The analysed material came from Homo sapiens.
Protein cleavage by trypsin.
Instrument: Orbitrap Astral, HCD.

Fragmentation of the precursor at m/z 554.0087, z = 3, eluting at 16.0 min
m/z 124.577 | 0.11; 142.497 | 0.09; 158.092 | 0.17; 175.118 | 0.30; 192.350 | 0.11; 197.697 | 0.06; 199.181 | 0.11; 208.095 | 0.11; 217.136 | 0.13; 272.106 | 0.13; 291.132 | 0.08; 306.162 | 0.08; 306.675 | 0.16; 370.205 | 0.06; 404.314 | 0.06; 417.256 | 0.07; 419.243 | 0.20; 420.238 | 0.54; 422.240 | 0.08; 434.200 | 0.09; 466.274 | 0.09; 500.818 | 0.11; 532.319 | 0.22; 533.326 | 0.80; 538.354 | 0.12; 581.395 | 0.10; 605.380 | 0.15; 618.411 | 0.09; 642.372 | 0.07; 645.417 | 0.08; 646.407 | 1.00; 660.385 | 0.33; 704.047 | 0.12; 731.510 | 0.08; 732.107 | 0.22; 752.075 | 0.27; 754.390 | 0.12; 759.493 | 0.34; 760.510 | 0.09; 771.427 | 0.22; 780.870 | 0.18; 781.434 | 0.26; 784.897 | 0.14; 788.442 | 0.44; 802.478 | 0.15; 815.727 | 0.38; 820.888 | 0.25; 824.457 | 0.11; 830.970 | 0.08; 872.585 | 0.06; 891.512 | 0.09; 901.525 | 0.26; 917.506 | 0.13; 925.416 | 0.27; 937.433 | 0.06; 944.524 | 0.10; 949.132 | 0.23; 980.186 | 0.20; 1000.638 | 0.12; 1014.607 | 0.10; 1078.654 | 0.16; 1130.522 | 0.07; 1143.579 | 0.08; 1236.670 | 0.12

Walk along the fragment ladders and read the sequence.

The neutral mass is 1659.004 Da for the 3+ precursor at m/z 554.0087.

Take water plus a proton (19.018) as the start and read the y series from the C-terminus:
y1 175.118: +156.100 = R
y2 306.162: +131.044 = M
y3 419.243: +113.081 = L/I
y4 532.319: +113.076 = L/I
y5 660.385: +128.066 = Q
y6 788.442: +128.057 = Q
y7 901.525: +113.083 = L/I
y8 1014.607: +113.082 = L/I
Going from the last y ion to the whole peptide (MH+): 645.40 = an unread stretch

b series, read from the N-terminus, beginning at a proton (1.007):
b1 420.238: +419.231 = D with the terminal +304.21
b2 533.326: +113.088 = L/I
b3 646.407: +113.081 = L/I
b4 759.493: +113.086 = L/I
b5 872.585: +113.092 = L/I
b6 1000.638: +128.053 = Q

The peptide (tmtpro)-DLLILQQLLMR is the match, with a theoretical mass of 1659.008 Da. The ladders do not distinguish L from I.

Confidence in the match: 0.99
Annotated peaks: 175.118 = y1+ +R; 306.162 = y2+ +M; 419.243 = y3+ +L; 532.319 = y4+ +L; 660.385 = y5+ +Q; 788.442 = y6+ +Q; 901.525 = y7+ +L; 1014.607 = y8+ +I; 420.238 = b1+ +(tmtpro)-D; 533.326 = b2+ +L; 646.407 = b3+ +L; 759.493 = b4+ +I; 872.585 = b5+ +L; 1000.638 = b6+ +Q; 158.092 = y1-NH3+; 771.427 = y6-NH3+; 618.411 = a3+; 370.205 = LQQ internal